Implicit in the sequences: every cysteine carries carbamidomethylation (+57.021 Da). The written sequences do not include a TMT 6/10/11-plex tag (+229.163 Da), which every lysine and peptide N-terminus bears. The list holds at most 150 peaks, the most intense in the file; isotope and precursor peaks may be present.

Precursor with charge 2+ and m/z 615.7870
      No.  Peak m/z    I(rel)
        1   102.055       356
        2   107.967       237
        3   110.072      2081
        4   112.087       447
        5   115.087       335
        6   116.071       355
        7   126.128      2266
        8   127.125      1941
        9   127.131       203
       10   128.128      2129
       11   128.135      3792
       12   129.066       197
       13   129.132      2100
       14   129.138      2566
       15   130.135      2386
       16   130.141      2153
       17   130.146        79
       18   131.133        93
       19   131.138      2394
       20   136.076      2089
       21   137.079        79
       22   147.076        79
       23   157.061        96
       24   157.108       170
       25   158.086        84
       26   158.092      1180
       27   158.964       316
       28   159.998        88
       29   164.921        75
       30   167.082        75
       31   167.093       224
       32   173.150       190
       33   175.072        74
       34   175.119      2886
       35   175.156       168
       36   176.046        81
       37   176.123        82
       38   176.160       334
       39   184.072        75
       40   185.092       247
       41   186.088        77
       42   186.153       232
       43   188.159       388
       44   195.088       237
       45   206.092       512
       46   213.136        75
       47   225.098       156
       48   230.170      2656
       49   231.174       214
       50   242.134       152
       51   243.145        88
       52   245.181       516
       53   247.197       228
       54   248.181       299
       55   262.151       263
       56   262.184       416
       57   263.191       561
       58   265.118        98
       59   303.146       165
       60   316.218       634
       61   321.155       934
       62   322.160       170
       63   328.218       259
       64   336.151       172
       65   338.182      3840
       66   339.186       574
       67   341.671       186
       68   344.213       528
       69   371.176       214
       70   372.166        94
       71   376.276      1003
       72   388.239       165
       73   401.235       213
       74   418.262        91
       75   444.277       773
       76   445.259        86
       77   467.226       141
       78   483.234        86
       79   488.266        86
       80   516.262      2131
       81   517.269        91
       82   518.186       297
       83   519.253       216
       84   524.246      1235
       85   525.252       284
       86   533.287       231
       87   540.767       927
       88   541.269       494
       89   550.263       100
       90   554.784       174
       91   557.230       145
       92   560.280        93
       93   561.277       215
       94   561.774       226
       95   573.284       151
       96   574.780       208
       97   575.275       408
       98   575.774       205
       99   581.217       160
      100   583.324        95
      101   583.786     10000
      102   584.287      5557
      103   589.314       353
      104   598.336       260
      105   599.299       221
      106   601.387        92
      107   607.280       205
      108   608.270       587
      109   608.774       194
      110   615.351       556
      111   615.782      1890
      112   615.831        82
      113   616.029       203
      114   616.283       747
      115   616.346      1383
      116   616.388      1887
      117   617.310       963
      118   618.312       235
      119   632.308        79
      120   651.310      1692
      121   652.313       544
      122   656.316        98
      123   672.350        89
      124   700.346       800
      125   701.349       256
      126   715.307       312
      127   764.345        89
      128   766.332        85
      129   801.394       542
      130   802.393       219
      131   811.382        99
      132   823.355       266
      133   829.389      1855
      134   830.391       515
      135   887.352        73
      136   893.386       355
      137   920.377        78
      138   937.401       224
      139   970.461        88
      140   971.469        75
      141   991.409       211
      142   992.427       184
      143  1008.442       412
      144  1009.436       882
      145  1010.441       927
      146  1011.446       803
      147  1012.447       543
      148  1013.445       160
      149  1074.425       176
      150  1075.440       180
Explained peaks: 175.119 = y1 +R | 338.182 = y2 +Y | 467.226 = y3 +E | 715.307 = y5 +TM(ox) | 887.352 = y7 +GD | 344.213 = b1 +N | 401.235 = b2 +G | 516.262 = b3 +D | 764.345 = b5 +TM(ox) | 893.386 = b6 +E | 157.108 = y1-H2O | 158.092 = y1-NH3 | 321.155 = y2-NH3 | 550.263 = y4-CH4SO | 651.310 = y5-CH4SO | 766.332 = y6-CH4SO | 823.355 = y7-CH4SO | 599.299 = b4-H2O | 700.346 = b5-CH4SO | 829.389 = b6-CH4SO | 316.218 = a1 | 488.266 = a3 | 583.786 = precursor-CH4SO++ | 615.782 = precursor++ | 102.055 = imm(E) | 112.087 = imm(R-NH3) | 136.076 = imm(Y) | 230.170 = tag ion | 126.128 = reporter ion | 127.125 = reporter ion | 127.131 = reporter ion | 128.128 = reporter ion | 128.135 = reporter ion | 129.132 = reporter ion | 129.138 = reporter ion | 130.135 = reporter ion | 130.141 = reporter ion | 130.146 = reporter ion | 131.133 = reporter ion | 131.138 = reporter ion | 137.079 = imm(Y) iso1 | 176.123 = y1 iso1 | 231.174 = tag ion iso1 | 322.160 = y2-NH3 iso1 | 339.186 = y2 iso1 | 517.269 = b3 iso1 | 584.287 = precursor-CH4SO++ iso1 | 616.283 = precursor++ iso1 | 652.313 = y5-CH4SO iso1 | 701.349 = b5-CH4SO iso1 | 830.391 = b6-CH4SO iso1
Plausible peptides:
#1 NGDTM(ox)EYR (90%)
Chemical formula: C47[13C]4H80N13[15N]O19S
From protein: Talin-1 (Tln1, P26039)
Stretches of unproven order: T4-M5

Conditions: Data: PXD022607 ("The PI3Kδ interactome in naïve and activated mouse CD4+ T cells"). The specimen is from Mus musculus. Sample details: material: CD4+ T cell blasts; extract: streptavidin affinity purification; mixed: p110δ-AviTag vs control pull-down, unstimulated vs TCR-stimulated. Enzyme: trypsin. Instrument and fragmentation method: Q Exactive Plus, HCD.